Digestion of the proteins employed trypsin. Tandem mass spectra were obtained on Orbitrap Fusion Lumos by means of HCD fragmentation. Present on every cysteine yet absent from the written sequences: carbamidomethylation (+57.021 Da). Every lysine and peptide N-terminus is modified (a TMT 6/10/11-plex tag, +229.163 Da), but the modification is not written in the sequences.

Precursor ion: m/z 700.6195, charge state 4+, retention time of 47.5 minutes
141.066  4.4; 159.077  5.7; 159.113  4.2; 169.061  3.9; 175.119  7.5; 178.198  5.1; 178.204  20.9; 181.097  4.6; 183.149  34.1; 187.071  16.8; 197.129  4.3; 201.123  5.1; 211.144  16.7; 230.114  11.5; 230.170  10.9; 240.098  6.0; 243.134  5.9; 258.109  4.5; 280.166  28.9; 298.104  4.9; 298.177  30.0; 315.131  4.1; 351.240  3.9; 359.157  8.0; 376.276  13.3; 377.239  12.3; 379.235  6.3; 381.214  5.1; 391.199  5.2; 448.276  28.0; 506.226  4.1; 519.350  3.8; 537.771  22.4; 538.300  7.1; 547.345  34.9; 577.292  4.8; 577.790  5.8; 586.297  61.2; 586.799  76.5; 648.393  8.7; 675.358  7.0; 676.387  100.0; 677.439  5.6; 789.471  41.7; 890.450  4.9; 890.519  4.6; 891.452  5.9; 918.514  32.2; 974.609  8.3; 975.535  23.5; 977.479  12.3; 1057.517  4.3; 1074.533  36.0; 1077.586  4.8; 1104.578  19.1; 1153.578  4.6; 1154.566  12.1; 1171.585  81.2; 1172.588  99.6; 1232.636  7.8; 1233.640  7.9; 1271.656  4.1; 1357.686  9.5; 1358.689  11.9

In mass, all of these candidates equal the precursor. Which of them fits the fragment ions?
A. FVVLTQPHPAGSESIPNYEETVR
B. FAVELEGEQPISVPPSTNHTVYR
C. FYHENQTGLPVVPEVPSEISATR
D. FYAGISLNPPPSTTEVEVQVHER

Choice B (FAVELEGEQPISVPPSTNHTVYR). Counting the matched b and y ions gives 2 for A, 20 for B, 2 for C and 2 for D.

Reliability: 0.99
Annotated peaks: 676.387 -> b4; 1172.588 -> y10 M+1; 1171.585 -> y10; 586.799 -> y10++ M+1; 586.297 -> y10++; 789.471 -> b5; 1074.533 -> y9; 547.345 -> b3; 183.149 -> int. PI-CO; 918.514 -> b6; 298.177 -> int. PIS; 280.166 -> int. PIS-H2O; 448.276 -> b2; 975.535 -> b7; 537.771 -> y9++; 1104.578 -> b8; 187.071 -> int. EG; 211.144 -> int. PI; 977.479 -> y8; 377.239 -> b1; 1154.566 -> y10-NH3; 1358.689 -> y12 M+1; 230.114 -> int. EQ-CO; 230.170 -> tag ion; 1357.686 -> y12; 648.393 -> a4; 1233.640 -> b9 M+1; 1232.636 -> b9; 175.119 -> y1; 538.300 -> y4; 675.358 -> y5; 240.098 -> int. EQ-H2O; 243.134 -> int. EL; 577.790 -> y10-H2O++ M+1; 159.077 -> int. EG-CO; 391.199 -> y10+++; 381.214 -> int. SVPP; 201.123 -> int. IS; 890.450 -> y7; 577.292 -> y10-H2O++; 1153.578 -> y10-H2O; 890.519 -> a6; 258.109 -> int. EQ; 197.129 -> int. VP; 315.131 -> int. GEQ; 169.061 -> int. EG-H2O; 519.350 -> a3